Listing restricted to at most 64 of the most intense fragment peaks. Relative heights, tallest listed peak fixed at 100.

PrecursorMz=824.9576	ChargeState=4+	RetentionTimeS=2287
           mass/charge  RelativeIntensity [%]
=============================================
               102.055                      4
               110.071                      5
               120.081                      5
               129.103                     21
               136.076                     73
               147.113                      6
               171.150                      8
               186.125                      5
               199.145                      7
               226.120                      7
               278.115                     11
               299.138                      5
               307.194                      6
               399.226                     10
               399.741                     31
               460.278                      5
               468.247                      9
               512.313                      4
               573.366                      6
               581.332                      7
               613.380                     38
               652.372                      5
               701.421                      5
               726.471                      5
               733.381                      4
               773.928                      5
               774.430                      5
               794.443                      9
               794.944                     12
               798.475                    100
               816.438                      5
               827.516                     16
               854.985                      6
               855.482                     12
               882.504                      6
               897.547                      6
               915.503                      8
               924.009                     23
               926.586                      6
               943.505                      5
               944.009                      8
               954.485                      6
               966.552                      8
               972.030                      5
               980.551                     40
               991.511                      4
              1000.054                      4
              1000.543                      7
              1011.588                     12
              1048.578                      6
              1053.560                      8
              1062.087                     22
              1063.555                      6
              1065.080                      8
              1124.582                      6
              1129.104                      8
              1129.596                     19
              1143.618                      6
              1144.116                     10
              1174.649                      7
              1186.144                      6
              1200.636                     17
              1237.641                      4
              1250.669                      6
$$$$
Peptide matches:
* VVEAIKNQAETLIHVSNIYYNVPQIELAK (0.99)
Chemical formula: C150H242N38O45 | Theoretical neutral mass: 3295.7816 Da | Matched intensity: 67% | Organism: Methanococcus maripaludis | Order not fixed by the main ion series: E3-A4, K6-Q8, A9-N17, E26-A28
Fragment assignments: 102.06 -> imm. E | 110.07 -> imm. H | 129.10 -> y(1)-H2O | 136.08 -> imm. Y | 147.11 -> y(1) | 171.15 -> a(2) | 199.15 -> b(2) | 226.12 -> internal-PQ | 278.12 -> internal-YN | 399.23 -> b(4) | 399.74 -> y(7)++ | 460.28 -> y(4) | 468.25 -> internal-PQIE | 512.31 -> b(5) | 573.37 -> y(5) | 581.33 -> internal-PQIEL | 652.37 -> internal-PQIELA | 701.42 -> y(6) | 798.48 -> y(7) | 882.50 -> b(8) | 897.55 -> y(8) | 915.50 -> b(17)-NH3++ | 924.01 -> b(17)++ | 972.03 -> b(18)-NH3++ | 980.55 -> b(18)++ | 1011.59 -> y(9) | 1048.58 -> y(18)-H2O++ | 1053.56 -> b(19)-NH3++ | 1062.09 -> b(19)++ | 1143.62 -> b(20)++ | 1144.12 -> b(20)++ 13C | 1174.65 -> y(10) | 1200.64 -> b(21)++

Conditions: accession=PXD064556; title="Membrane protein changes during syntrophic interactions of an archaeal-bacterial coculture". Species listed for the study: Nitratidesulfovibrio vulgaris str. Hildenborough and Methanococcus maripaludis S2. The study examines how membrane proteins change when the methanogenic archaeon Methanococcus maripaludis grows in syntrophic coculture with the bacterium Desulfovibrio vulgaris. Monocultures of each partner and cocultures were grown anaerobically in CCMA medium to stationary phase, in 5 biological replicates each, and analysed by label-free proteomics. Experimental condition: treatment: monoculture; material: whole cells; medium: CCMA medium, anaerobic, 37 °C; time: stationary phase. Digest: trypsin. Acquired on Orbitrap Exploris 480 with HCD.